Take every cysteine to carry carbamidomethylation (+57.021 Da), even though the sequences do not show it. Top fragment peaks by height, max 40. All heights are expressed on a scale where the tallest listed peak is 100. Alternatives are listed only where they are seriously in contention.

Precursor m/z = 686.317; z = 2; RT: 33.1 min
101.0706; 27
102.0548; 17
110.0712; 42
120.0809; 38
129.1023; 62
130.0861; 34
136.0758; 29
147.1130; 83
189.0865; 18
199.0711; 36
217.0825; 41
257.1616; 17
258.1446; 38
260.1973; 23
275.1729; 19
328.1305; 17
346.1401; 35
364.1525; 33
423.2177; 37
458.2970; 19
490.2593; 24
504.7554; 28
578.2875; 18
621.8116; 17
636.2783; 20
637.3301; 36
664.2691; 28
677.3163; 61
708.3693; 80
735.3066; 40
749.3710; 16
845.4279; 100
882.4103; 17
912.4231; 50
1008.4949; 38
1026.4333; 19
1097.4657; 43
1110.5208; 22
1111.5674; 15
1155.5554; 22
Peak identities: y1 at 147.1130, y2 at 275.1729, y5 at 490.2593, y6 at 637.3301, y7 at 708.3693, y8 at 845.4279, y8++ at 423.2177, y9 at 1008.4949, y9++ at 504.7554, y10 at 1155.5554, y10++ at 578.2875, b2 at 217.0825, b3 at 364.1525, b5 at 664.2691, b6 at 735.3066, b9 at 1026.4333, b10 at 1097.4657, y1-H2O at 129.1023, y1-NH3 at 130.0861, y2-H2O at 257.1616, y2-NH3 at 258.1446, b2-H2O at 199.0711, b3-H2O at 346.1401, a1 at 102.0548, a2 at 189.0865, a5 at 636.2783, parent-H2O++ at 677.3163, imm Q at 101.0706, imm H at 110.0712, imm F at 120.0809, imm Y at 136.0758
ID: (+42.01)-SSFYHAFSGAQK (confident)
Modified residues: acetylation on the N-terminus
Explained intensity: 86%
Measured neutral mass: 1370.619 Da
Residues whose order the peaks leave open: S1-S2, S8-G9

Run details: The biological material was derived from Homo sapiens. Fragmentation was done with HCD.